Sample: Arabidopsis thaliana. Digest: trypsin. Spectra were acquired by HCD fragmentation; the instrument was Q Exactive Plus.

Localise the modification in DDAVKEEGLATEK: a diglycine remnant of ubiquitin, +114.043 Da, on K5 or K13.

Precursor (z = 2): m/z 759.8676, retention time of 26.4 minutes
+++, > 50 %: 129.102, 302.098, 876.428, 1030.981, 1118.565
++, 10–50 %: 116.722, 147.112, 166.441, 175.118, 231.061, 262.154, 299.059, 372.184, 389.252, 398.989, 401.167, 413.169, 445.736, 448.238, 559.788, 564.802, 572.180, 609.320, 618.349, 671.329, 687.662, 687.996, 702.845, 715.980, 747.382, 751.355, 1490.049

The site turns out to be K5: DDAVK[+114.0429]EEGLATEK. y1 at 147.112, y7 at 747.382 and y8 at 876.428 can be explained by K5 but not by K13.

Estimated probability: 0.99
Ion assignments: 147.112 (y1) | 448.238 (y4) | 618.349 (y6) | 747.382 (y7) | 876.428 (y8) | 1118.565 (y9) | 559.788 (y9²⁺) | 609.320 (y10²⁺) | 231.061 (b2) | 302.098 (b3) | 401.167 (b4) | 129.102 (y1-H2O) | 751.355 (p-NH3²⁺) | 372.184 (internal K[+114.0429]E)